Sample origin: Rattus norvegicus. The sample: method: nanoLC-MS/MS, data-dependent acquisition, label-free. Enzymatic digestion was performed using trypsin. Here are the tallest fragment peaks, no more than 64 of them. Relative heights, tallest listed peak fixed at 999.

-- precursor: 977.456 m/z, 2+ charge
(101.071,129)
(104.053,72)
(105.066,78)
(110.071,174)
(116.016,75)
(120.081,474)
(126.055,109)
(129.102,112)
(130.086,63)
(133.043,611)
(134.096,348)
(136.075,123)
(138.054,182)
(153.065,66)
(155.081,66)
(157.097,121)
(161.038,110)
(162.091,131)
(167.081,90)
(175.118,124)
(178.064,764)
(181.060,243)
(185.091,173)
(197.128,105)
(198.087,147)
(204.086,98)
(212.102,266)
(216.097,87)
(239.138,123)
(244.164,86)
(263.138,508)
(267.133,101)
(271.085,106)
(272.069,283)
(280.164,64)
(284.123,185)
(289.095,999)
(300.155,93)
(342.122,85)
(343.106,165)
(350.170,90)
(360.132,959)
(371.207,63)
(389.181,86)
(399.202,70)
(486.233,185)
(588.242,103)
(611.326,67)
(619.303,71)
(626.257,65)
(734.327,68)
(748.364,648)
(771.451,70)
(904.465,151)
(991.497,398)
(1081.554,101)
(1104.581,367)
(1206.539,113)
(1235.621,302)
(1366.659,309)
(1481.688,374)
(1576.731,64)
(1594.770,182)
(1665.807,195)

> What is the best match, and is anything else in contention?
C[+57.0215]QALDMMISRPPGFSPF (prob. 99%)

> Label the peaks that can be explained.
289.095 [b2] | 360.132 [b3] | 748.364 [y7] | 133.043 [a1] | 263.138 [y2] | 120.081 [immonium F] | 991.497 [y9] | 1481.688 [y13] | 1104.581 [y10] | 1366.659 [y12] | 1235.621 [y11] | 272.069 [b2-NH3] | 1665.807 [y15] | 486.233 [internal-PPGFS] | 1594.770 [y14] | 185.091 [internal-SP] | 343.106 [b3-NH3] | 904.465 [y8] | 101.071 [immonium Q] | 157.097 [internal-SP-CO] | 1206.539 [b10] | 271.085 [b2-H2O] | 588.242 [b5] | 300.155 [internal-ALD] | 350.170 [y3] | 167.081 [internal-SP-H2O] | 389.181 [internal-PGFS] | 342.122 [b3-H2O] | 104.053 [immonium M] | 399.202 [internal-PPGF] | 155.081 [internal-PG]

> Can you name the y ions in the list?
y2, y3, y7, y8, y9, y10, y11, y12, y13, y14 and y15.

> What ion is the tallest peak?
The peak at m/z 289.095 belongs to b2, i.e. the first 2 residues (CQ), charge 1+.

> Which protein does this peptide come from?
T-kininogen 1 (Map1, P01048), residues 369 to 385; it is shared, with other genes numbering 3.